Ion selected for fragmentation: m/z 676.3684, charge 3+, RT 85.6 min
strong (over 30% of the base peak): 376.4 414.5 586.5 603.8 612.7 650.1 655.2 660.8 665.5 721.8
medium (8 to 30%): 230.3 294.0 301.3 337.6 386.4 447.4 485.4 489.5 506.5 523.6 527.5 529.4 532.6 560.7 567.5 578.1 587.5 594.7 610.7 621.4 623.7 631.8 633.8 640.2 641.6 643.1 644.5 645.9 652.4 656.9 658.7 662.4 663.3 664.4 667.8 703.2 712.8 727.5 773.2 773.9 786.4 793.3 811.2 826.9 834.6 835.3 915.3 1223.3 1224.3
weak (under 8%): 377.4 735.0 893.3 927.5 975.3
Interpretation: (+229.16)-YISDGQC(+57.02)TSISPLK(+229.16) [0.99]
Mods: a TMT 6/10/11-plex tag on the N-terminus, carbamidomethylation on C7 and a TMT 6/10/11-plex tag on K14
Molecular formula: C83[13C]8H149N19[15N]2O28S
Calculated monoisotopic mass: 2026.0811 Da
Intensity explained: 31%
Protein: Sclerostin domain-containing protein 1 (SOSTDC1, Q6X4U4)
Protein positions: 83-96
Protein's organism: Homo sapiens
Precursor neutral mass: 2026.083 Da
Assigned peaks: 294.0 is y3^2, 376.4 is y1, 377.4 is y1 isotope, 489.5 is y2, 506.5 is b2, 527.5 is b7^2, 578.1 is b8^2, 586.5 is y3, 587.5 is y3 isotope, 621.4 is b9^2, 631.8 is y9^2, 660.8 is y10^2, 721.8 is b11^2, 786.4 is y5, 826.9 is b13^2, 893.3 is b6

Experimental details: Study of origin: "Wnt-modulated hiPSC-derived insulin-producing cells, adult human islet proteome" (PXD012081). Source organism: Homo sapiens. Conditions of this sample: run type: fraction series; material: hiPSC-derived pancreatic endocrine cells and adult pancreatic islets (mixed in TMT pool); extract: basic pH reversed-phase peptide fraction. Proteins were digested with trypsin. The peptide ions were fragmented by CID; the mass spectrometer was Orbitrap Fusion. Expect fragment mass errors of up to 0.5 m/z.